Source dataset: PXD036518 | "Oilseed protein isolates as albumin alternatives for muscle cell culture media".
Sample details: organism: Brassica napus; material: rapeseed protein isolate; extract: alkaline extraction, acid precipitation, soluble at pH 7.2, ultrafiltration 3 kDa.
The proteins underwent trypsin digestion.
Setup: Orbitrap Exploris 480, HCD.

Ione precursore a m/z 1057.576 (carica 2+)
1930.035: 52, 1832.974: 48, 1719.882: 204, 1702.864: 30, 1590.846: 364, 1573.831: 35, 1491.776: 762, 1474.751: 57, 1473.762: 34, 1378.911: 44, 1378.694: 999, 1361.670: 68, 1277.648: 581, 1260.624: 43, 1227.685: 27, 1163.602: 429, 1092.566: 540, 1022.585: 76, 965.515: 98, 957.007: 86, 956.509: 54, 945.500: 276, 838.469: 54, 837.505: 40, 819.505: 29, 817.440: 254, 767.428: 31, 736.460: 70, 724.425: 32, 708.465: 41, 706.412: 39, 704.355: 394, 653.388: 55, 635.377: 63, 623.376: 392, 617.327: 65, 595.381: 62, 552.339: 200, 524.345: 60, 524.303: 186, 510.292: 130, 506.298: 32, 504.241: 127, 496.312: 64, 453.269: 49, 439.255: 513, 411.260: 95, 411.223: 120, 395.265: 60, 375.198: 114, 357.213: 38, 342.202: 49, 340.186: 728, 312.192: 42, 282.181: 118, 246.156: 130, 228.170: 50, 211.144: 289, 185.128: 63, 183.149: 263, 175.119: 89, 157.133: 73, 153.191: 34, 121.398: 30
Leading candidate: ALPLEVITNAFQISLEEAR [low] or ALPLEVLTNAFQISLEEAR [low]
These differ only by I and L, which have the same mass.
Neutral mass: 2113.137 Da
Peaks accounted for for the first candidate: 157.133 (a2), 175.119 (y1), 183.149 (int(LP-CO)), 185.128 (b2), 211.144 (int(LP)), 246.156 (y2), 282.181 (b3), 340.186 (int(PLE)), 342.202 (int(LEV)), 375.198 (y3), 395.265 (b4), 439.255 (int(PLEV)), 453.269 (int(LPLE)), 496.312 (a5), 504.241 (y4), 506.298 (b5-H2O), 524.303 (b5), 552.339 (int(PLEVI)), 595.381 (a6), 617.327 (y5), 623.376 (b6), 653.388 (int(PLEVIT)), 704.355 (y6), 708.465 (a7), 736.460 (b7), 817.440 (y7), 837.505 (b8), 945.500 (y8), 956.509 (y17-H2O(2+)), 957.007 (y17-NH3(2+)), 965.515 (y17(2+)), 1022.585 (b10), 1092.566 (y9), 1163.602 (y10), 1260.624 (y11-NH3), 1277.648 (y11), 1361.670 (y12-NH3), 1378.694 (y12), 1473.762 (y13-H2O), 1474.751 (y13-NH3), 1491.776 (y13), 1573.831 (y14-NH3), 1590.846 (y14), 1702.864 (y15-NH3), 1719.882 (y15), 1832.974 (y16), 1930.035 (y17)